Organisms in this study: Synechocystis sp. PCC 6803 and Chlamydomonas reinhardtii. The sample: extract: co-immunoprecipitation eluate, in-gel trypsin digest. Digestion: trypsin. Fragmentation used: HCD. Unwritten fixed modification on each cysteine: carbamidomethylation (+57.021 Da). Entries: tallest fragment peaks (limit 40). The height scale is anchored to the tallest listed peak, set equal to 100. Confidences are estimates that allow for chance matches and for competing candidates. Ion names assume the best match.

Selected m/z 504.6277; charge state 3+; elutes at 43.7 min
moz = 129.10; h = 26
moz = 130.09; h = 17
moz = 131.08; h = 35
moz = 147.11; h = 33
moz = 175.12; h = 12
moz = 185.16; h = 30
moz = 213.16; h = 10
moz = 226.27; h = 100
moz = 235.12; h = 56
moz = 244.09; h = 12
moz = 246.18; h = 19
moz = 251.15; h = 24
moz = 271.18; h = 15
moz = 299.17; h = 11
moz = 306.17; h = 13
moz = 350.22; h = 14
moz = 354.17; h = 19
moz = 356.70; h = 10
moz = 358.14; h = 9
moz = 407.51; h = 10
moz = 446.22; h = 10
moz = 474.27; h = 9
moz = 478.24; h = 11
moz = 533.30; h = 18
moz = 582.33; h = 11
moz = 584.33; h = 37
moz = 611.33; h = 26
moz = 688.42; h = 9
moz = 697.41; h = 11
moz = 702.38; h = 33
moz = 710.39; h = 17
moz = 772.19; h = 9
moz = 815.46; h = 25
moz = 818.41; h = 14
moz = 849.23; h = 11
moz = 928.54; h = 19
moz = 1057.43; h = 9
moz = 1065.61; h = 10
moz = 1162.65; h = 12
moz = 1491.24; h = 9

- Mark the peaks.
  129.10 is y1-H2O | 130.09 is y1-NH3 | 147.11 is y1 | 185.16 is a2 | 213.16 is b2 | 246.18 is y2 | 350.22 is b3 | 358.14 is NEN internal | 533.30 is y9(2+) | 584.33 is b5 | 697.41 is b6 | 702.38 is y6 | 815.46 is y7 | 928.54 is y8 | 1065.61 is y9 | 1162.65 is y10

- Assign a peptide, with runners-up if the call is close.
  VLHPHLLNENVVK
Conf.: very high, 99%
Alternatives: -

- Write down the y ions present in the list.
  y1, y2, y6, y7, y8, y9 and y10.

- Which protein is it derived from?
  Alanine aminotransferase (Q42685, Chlamydomonas reinhardtii), residues 53 to 65 (not unique: other genes encoding it, 1).